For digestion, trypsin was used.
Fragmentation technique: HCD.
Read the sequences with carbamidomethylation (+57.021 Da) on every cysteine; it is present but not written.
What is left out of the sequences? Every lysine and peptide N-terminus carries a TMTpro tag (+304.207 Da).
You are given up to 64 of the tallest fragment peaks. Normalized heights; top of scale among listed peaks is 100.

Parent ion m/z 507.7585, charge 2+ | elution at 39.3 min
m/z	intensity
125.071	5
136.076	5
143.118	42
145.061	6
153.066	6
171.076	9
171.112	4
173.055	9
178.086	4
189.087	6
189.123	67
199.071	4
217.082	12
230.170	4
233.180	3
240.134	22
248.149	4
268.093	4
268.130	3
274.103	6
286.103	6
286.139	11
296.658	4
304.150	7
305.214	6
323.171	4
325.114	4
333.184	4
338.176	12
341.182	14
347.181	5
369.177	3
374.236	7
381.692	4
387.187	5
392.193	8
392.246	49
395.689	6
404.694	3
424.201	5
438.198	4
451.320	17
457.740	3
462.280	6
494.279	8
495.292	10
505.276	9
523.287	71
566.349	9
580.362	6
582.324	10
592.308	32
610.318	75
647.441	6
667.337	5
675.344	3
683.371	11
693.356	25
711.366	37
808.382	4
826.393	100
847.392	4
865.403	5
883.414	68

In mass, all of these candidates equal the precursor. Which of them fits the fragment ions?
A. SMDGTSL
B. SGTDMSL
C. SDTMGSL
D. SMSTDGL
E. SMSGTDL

Candidate D.

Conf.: 99%
Fragment annotation:
m/z 189.123: y2
m/z 304.150: y3
m/z 392.246: b1
m/z 523.287: b2
m/z 610.318: b3
m/z 711.366: b4
m/z 826.393: b5
m/z 883.414: b6
m/z 171.112: y2-H2O
m/z 286.139: y3-H2O
m/z 387.187: y4-H2O
m/z 505.276: b2-H2O
m/z 592.308: b3-H2O
m/z 693.356: b4-H2O
m/z 808.382: b5-H2O
m/z 865.403: b6-H2O
m/z 495.292: a2
m/z 582.324: a3
m/z 683.371: a4
m/z 145.061: DG-CO internal
m/z 171.076: ST-H2O internal
m/z 173.055: DG internal
m/z 189.087: ST internal
m/z 199.071: TD-H2O internal
m/z 217.082: TD internal
m/z 274.103: TDG internal
m/z 305.214: tag ion